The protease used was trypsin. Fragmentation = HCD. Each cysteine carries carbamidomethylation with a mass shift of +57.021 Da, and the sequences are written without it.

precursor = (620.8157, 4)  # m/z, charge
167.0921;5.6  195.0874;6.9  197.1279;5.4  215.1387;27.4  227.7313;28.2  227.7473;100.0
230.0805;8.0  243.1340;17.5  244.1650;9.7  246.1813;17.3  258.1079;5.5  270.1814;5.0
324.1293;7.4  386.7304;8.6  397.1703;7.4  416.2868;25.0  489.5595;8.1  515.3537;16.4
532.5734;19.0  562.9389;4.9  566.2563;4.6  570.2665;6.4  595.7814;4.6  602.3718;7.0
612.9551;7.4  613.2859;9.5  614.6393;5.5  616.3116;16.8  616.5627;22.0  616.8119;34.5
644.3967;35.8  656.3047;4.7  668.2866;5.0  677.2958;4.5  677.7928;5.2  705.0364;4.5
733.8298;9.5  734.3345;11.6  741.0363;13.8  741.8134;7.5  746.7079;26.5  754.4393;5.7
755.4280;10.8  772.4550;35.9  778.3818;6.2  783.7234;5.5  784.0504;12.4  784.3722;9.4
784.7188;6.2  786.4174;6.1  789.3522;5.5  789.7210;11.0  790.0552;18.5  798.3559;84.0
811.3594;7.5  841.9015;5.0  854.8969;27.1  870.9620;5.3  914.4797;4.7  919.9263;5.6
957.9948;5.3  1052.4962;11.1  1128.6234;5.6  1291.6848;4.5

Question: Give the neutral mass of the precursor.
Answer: It comes to 2479.234 Da, via (m/z − 1.00728) × 4.

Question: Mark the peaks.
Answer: 167.0921: int. GH-CO | 195.0874: int. GH | 215.1387: a2 | 243.1340: b2 | 246.1813: y2 | 258.1079: int. QE | 270.1814: int. VGL | 324.1293: int. EGH | 386.7304: y7++ | 416.2868: y4 | 489.5595: b14+++ | 515.3537: y5 | 532.5734: b15+++ | 566.2563: b5 | 570.2665: b16+++ | 612.9551: b17+++ | 613.2859: b17+++ M+1 | 616.3116: precursor-H2O++++ | 616.5627: precursor-NH3++++ | 616.8119: precursor-NH3++++ M+1 | 644.3967: y6 | 733.8298: b14++ | 734.3345: b14++ M+1 | 746.7079: y21+++ | 754.4393: y7-H2O | 755.4280: y7-NH3 | 772.4550: y7 | 789.3522: b15-H2O++ | 789.7210: y22+++ | 790.0552: y22+++ M+1 | 798.3559: b15++ | 811.3594: b8 | 854.8969: b16++ | 870.9620: y16++ | 914.4797: y17++ | 957.9948: y18++ | 1052.4962: b11 | 1128.6234: y10 | 1291.6848: y11

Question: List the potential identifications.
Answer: LEEGHSSAVAAHYNELQEVGLVK
Reliability: secure
Competing matches: none close